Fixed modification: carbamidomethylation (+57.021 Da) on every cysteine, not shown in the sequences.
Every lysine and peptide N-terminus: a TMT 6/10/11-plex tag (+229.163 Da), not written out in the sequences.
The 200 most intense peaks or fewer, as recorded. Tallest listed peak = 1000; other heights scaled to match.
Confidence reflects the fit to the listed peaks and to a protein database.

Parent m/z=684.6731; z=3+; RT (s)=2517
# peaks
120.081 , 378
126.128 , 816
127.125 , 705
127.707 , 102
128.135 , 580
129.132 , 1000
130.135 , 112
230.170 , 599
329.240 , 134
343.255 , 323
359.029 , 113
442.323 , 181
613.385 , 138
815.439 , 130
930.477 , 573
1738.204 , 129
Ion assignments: b1 +V = 329.240; b2 +I = 442.323; b4 +GN = 613.385; b6 +DS = 815.439; b7 +D = 930.477; immonium F = 120.081; tag ion = 230.170; reporter = 126.128; reporter = 127.125; reporter = 128.135; reporter = 129.132; reporter = 130.135
Candidates, best first:
* VIGNDSDFQAELSGAGSR: very likely, 90%
PTMs: only the fixed ones
Calculated monoisotopic mass: 2051.0123 Da
Matched intensity: 89%
Observed mass: 2050.997 Da
Order taken from the database: G3-N4, D5-S6, F8-R18

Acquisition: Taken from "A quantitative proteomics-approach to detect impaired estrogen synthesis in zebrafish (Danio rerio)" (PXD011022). Sample source (organism): Danio rerio. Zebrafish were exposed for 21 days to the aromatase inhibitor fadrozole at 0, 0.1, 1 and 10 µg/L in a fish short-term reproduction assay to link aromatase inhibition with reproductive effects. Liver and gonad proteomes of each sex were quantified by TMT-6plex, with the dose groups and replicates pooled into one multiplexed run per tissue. Conditions of this sample: material: testis; time: 21 days exposure. The peptides come from proteins digested with trypsin. The instrument in this experiment was Q Exactive.